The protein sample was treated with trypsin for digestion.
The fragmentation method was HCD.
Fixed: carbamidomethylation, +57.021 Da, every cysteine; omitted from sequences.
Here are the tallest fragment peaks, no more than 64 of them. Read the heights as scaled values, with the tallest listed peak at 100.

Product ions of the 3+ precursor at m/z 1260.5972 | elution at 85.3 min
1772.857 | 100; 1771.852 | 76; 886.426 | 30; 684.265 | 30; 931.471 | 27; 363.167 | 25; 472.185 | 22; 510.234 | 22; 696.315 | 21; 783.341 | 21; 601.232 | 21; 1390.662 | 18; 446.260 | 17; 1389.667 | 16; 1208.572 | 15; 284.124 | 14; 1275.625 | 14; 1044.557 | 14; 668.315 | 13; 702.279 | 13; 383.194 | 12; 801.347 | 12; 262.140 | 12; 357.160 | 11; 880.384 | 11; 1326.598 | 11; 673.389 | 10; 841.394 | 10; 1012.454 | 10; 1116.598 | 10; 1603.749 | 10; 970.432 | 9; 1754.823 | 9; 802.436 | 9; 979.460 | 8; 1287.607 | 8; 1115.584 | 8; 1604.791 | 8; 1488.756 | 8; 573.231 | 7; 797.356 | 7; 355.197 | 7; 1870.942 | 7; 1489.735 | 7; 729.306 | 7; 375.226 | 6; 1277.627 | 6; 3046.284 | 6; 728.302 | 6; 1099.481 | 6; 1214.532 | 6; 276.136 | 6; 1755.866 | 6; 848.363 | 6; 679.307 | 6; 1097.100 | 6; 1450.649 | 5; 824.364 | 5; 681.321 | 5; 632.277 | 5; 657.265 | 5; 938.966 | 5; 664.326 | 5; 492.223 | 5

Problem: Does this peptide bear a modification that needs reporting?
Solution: None to report.

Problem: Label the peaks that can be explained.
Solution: 1772.86 [y16 isotope]; 1771.85 [y16]; 886.43 [y16^2]; 931.47 [y8]; 363.17 [b3]; 472.19 [internal PQMD]; 510.23 [b4]; 696.32 [b5]; 783.34 [b6]; 601.23 [internal PQMDE]; 1390.66 [y12 isotope]; 446.26 [y4]; 1389.67 [y12]; 1208.57 [b10]; 284.12 [internal PAD]; 1275.63 [y11]; 1044.56 [y9]; 668.32 [a5]; 702.28 [internal PQMDET]; 383.19 [internal VPAD]; 262.14 [y2]; 357.16 [internal PQM]; 673.39 [y6]; 1012.45 [b8]; 1603.75 [y14]; 1754.82 [y16-NH3]; 802.44 [y7]; 1287.61 [b11-H2O]; 1115.58 [y10]; 1488.76 [y13]; 1870.94 [y17]; 375.23 [y3]; 276.14 [internal FQ]; 657.27 [internal PADVNC]; 492.22 [b4-H2O]

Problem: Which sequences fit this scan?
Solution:
* SFQFWSTQPVPQMDETVPADVNCAIEENIALDK	0.99

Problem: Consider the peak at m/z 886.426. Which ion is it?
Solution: The m/z 886.426 peak is y16^2, meaning the last 16 residues (PADVNCAIEENIALDK), charge 2+.

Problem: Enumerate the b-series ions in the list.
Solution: b3, b4, b5, b6, b8 and b10.

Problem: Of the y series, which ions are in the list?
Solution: y2, y3, y4, y6, y7, y8, y9, y10, y11, y12, y13, y14, y16 and y17.